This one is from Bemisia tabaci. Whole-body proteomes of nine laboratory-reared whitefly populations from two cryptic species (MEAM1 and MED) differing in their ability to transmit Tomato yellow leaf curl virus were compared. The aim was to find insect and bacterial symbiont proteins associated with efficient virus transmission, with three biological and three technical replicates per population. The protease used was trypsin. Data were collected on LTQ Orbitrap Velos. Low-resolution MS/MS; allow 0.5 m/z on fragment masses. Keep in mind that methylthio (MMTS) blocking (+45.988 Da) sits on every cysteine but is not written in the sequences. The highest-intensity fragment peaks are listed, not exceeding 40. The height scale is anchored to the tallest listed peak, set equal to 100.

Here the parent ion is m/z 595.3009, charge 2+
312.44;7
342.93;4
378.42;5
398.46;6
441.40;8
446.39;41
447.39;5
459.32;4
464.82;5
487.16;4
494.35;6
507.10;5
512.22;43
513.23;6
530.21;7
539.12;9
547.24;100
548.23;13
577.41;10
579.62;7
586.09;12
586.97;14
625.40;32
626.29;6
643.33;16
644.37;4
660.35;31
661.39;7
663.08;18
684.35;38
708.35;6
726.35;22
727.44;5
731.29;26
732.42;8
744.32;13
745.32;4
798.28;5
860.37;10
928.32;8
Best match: ESLEAITPDSK - 99%
Elemental formula: C50H84N12O21 | Calculated monoisotopic mass: 1188.5874 Da | Precursor error: -0.1 ppm | Share of listed intensity explained: 64% | Backbone bonds with an ion: 6 of 10 | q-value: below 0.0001 | Protein: Prefoldin subunit 5 (BEMITA_LOCUS8313, A0A9P0ADN1) | Location: 62-72 | Stretches of unproven order: E1-S2, P8-K11
Annotation:
446.39	y4
547.24	y5
660.35	y6
731.29	y7
860.37	y8
487.16	y9^2+
459.32	b4
643.33	b6
744.32	b7
512.22	b5-H2O
726.35	b7-H2O
586.09	precursor-H2O^2+
447.39	y4 iso1
513.23	b5-H2O iso1
548.23	y5 iso1
644.37	b6 iso1
661.39	y6 iso1
727.44	b7-H2O iso1
732.42	y7 iso1
745.32	b7 iso1